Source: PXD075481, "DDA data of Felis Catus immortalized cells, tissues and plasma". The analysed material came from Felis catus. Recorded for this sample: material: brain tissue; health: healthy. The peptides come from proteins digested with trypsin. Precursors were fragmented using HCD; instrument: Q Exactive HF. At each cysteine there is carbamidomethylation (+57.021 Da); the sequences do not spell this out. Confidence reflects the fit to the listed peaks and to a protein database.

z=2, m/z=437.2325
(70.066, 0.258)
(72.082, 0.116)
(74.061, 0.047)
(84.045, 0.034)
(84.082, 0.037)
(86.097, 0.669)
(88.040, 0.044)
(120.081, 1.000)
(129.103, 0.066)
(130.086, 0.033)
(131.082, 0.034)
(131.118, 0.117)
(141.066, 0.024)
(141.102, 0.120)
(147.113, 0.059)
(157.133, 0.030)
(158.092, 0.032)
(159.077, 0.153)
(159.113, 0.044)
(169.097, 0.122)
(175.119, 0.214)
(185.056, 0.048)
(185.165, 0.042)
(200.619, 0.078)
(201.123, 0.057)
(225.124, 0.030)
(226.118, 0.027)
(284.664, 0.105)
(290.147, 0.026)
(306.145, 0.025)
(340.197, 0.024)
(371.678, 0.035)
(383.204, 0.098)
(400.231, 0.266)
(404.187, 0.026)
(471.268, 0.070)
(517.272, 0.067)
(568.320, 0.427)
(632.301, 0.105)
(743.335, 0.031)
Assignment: TGFPAPGAR (99%)
Mods: none; Calculated mass: 872.4505 Da; Share of listed intensity explained: 64%; Backbone bonds with an ion: 5 of 8; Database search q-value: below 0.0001; Organism: Felis catus; Measured neutral mass: 872.450 Da; Order not shown by the fragments: T1-G2, P6-A8
What each peak is: 175.119 = y1 | 400.231 = y4 | 200.619 = y4^2 | 471.268 = y5 | 568.320 = y6 | 284.664 = y6^2 | 159.077 = b2 | 306.145 = b3 | 158.092 = y1-NH3 | 383.204 = y4-NH3 | 141.066 = b2-H2O | 74.061 = a1 | 131.082 = a2 | 141.102 = internal-PA-CO | 169.097 = internal-PA | 226.118 = internal-APG | 70.066 = Imm-P | 120.081 = Imm-F